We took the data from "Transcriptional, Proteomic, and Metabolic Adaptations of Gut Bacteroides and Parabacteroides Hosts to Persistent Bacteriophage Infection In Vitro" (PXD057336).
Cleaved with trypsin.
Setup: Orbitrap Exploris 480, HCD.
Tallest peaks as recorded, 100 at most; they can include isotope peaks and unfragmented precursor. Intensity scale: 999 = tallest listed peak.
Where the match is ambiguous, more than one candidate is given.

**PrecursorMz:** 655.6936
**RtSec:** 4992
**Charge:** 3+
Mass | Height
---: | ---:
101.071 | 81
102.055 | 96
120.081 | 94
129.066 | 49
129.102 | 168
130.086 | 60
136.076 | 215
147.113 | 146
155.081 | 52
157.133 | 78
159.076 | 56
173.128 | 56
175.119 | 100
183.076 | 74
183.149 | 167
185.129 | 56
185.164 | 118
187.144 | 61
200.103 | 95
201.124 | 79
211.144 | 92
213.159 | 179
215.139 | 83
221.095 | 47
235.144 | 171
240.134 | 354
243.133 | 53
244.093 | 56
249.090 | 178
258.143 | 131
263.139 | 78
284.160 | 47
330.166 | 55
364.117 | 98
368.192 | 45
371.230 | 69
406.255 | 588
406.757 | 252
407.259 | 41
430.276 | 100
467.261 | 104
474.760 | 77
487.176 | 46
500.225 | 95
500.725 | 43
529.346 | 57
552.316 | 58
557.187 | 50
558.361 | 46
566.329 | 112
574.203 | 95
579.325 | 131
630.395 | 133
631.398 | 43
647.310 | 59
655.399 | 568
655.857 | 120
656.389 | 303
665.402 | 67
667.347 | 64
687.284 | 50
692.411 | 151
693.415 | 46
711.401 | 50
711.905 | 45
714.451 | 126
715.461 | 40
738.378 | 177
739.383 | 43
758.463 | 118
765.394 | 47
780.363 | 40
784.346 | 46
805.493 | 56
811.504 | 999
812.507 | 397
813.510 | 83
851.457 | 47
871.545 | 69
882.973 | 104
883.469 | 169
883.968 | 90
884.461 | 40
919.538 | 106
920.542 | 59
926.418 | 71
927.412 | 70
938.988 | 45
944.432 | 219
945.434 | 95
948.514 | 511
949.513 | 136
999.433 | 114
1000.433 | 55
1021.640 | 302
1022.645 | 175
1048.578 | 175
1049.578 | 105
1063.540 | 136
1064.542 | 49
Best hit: GTVISGADNEPLPGVNVVVK (99%)
Calculated mass: 1964.0579 Da
Error: +0.6 ppm
Intensity explained: 40%
Backbone bonds with an ion: 9 of 19
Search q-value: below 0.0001
Precursor neutral mass: 1964.059 Da
Order not fixed by the main ion series: G1-T2, S5-E10, P11-L12, G14-V15, N16-V17
Interpreted peaks: 811.504 -> y8, 406.255 -> y8 2+, 812.507 -> y8 iso1, 240.134 -> b3-H2O, 1021.640 -> y10, 406.757 -> y8 2+ iso1, 944.432 -> b10, 1022.645 -> y10 iso1, 129.102 -> y1-H2O, 147.113 -> y1, 258.143 -> b3, 714.451 -> y7, 566.329 -> int(PGVNVV), 467.261 -> int(PGVNV), 102.055 -> immonium E, 945.434 -> b10 iso1, 813.510 -> y8 iso2, 926.418 -> b10-H2O, 371.230 -> b4, 130.086 -> y1-NH3, 173.128 -> y3 2+, 244.093 -> int(GAD), 159.076 -> b2, 558.361 -> y5, 368.192 -> int(PGVN), 407.259 -> y8 2+ iso2, 715.461 -> y7 iso1
Further peaks fit a co-eluting peptide: M[+15.9949]TDPIADYLTR (2+), giving 175.119 -> y1, 249.090 -> b2, 364.117 -> b3, 552.316 -> y4, 738.378 -> y6, 851.457 -> y7, 948.514 -> y8, 1063.540 -> y9